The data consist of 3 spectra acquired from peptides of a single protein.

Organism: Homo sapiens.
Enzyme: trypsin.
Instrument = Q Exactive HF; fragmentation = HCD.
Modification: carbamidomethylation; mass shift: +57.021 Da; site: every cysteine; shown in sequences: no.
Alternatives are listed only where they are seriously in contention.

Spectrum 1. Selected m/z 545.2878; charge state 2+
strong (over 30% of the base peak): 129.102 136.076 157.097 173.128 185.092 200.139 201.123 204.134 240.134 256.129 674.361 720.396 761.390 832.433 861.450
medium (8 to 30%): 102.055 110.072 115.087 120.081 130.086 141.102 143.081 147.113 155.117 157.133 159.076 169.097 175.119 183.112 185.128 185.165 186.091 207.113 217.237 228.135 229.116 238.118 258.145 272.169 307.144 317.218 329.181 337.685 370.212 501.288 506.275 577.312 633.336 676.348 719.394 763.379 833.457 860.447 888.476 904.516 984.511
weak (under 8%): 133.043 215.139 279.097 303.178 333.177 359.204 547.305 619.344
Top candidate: GSLASPAFSPR [99%]
Explained peaks:
m/z 120.08: imm(F)
m/z 175.12: y1
m/z 238.12: int. ASP-H2O
m/z 240.13: b3-H2O
m/z 256.13: int. ASP
m/z 258.15: b3
m/z 272.17: y2
m/z 329.18: b4
m/z 337.69: y6++
m/z 359.20: y3
m/z 506.28: y4
m/z 577.31: y5
m/z 674.36: y6
m/z 761.39: y7
m/z 832.43: y8

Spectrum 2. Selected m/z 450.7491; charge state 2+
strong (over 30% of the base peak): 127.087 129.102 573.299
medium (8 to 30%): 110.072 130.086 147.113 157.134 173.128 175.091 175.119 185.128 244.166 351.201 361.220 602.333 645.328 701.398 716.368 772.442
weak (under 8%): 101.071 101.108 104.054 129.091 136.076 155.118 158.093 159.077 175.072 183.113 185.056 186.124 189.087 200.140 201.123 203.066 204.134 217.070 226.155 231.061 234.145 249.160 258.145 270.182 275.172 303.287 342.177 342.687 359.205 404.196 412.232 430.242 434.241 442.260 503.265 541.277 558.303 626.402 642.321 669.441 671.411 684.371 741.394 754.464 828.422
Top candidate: ALASQAPSR [99%]
Explained peaks:
m/z 101.07: imm(Q)
m/z 157.13: a2
m/z 158.09: y1-NH3
m/z 175.12: y1
m/z 185.13: b2
m/z 342.18: y3-NH3
m/z 359.21: y3
m/z 412.23: y4-H2O
m/z 430.24: y4
m/z 541.28: y5-NH3
m/z 558.30: y5
m/z 645.33: y6
m/z 716.37: y7

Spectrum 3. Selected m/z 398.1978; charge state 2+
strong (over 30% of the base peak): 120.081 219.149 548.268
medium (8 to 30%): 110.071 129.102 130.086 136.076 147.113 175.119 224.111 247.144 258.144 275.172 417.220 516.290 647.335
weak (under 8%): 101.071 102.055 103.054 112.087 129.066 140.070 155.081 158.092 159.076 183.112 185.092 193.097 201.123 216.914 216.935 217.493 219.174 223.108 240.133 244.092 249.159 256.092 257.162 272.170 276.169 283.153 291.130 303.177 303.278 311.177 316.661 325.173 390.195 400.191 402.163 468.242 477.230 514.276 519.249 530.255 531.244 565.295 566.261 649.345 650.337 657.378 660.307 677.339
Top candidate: ETPSYAK [85%]
Explained peaks:
m/z 102.06: a1
m/z 129.10: y1-H2O
m/z 130.09: y1-NH3
m/z 136.08: imm(Y)
m/z 147.11: y1
m/z 201.12: y2-NH3
m/z 283.15: y5++
m/z 468.24: y4
m/z 548.27: y5-NH3
m/z 565.30: y5

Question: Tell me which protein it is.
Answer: SH3 and multiple ankyrin repeat domains protein 3 (SHANK3, Q9BYB0).